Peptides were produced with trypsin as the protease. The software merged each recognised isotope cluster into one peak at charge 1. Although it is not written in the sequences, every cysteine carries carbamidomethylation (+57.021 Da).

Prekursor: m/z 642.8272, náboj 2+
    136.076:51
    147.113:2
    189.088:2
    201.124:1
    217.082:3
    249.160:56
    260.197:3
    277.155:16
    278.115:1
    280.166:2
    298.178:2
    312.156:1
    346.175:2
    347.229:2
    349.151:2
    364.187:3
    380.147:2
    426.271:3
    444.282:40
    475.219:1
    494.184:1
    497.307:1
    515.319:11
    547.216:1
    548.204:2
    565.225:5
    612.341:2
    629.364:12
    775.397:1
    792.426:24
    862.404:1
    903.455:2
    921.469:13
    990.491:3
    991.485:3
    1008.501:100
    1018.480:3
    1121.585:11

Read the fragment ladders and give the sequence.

The neutral mass is 1283.640 Da for the 2+ precursor at m/z 642.8272.

Reading from the C-terminal end, the y series starts at water plus a proton (19.018):
y1 147.113: +128.095 = K
y2 260.197: +113.084 = L/I
y3 347.229: +87.032 = S
y4 444.282: +97.053 = P
y5 515.319: +71.037 = A
y6 629.364: +114.045 = N
y7 792.426: +163.062 = Y
y8 921.469: +129.043 = E
y9 1008.501: +87.032 = S
y10 1121.585: +113.084 = L/I
Spacing between the final y ion and MH+: 163.06 = Y

b ladder (N-terminus first), start = proton (1.007):
b2 277.155: +276.148 = a mass that would fit L/I + Y
b3 364.187: +87.032 = S

The matched peptide is YLSEYNAPSLK, calculated mass 1283.640 Da. Note that the steps do not separate L from I.

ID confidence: very strong
Annotation:
147.113 y1 +K
260.197 y2 +L
347.229 y3 +S
444.282 y4 +P
515.319 y5 +A
629.364 y6 +N
792.426 y7 +Y
921.469 y8 +E
1008.501 y9 +S
1121.585 y10 +L
277.155 b2 +YL
364.187 b3 +S
426.271 y4-H2O
497.307 y5-H2O
612.341 y6-NH3
775.397 y7-NH3
903.455 y8-H2O
990.491 y9-H2O
346.175 b3-H2O
475.219 b4-H2O
249.160 a2
189.088 internal SE-CO
201.124 internal LS
217.082 internal SE
278.115 internal YN
280.166 internal PSL-H2O
298.178 internal PSL
349.151 internal YNA
380.147 internal SEY
136.076 imm Y